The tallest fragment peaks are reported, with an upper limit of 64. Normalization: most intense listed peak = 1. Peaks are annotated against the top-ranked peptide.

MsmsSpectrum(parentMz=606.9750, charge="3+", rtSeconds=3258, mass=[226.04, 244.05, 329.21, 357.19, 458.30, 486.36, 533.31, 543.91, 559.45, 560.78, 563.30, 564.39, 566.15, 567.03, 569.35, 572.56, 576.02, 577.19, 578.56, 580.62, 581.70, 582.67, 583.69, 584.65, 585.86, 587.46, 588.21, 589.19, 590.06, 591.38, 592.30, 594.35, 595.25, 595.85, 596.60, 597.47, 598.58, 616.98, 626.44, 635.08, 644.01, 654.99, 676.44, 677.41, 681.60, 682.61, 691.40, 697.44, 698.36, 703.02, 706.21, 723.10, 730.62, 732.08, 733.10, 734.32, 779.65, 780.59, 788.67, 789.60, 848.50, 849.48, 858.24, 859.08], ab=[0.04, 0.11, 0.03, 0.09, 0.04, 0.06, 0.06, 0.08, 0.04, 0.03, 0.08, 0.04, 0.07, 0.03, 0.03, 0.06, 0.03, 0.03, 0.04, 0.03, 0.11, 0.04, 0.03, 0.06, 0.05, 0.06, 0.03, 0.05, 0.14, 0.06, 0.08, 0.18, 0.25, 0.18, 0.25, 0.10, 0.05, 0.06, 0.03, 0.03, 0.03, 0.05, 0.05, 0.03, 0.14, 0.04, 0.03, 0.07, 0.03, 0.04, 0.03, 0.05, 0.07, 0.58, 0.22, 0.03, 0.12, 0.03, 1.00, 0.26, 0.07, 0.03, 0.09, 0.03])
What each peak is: 244.05 (b2) | 329.21 (a3) | 357.19 (b3) | 458.30 (b4) | 533.31 (y5) | 681.60 (y12²⁺) | 732.08 (y13²⁺) | 788.67 (y14²⁺) | 848.50 (y8) | 849.48 (y8+i) | 858.24 (b7) | 859.08 (b7+i)
Best hit: NELTEDRIDSLVDATK
Probability correct: 0.99
PTMs: none; Matched intensity: 38%; Backbone bonds with an ion: 6 of 15; Protein: phosphoenolpyruvate--glycerone phosphotransferase (dhaL, A0AAW6XVB5); Protein's organism: Streptococcus agalactiae; Measured neutral mass: 1817.903 Da

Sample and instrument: Species in the dataset: Streptococcus agalactiae FSL S3-026 and Streptococcus dysgalactiae subsp. equisimilis SK1249. Protease for the digest: trypsin. The fragment scans are low resolution (about ±0.5 m/z).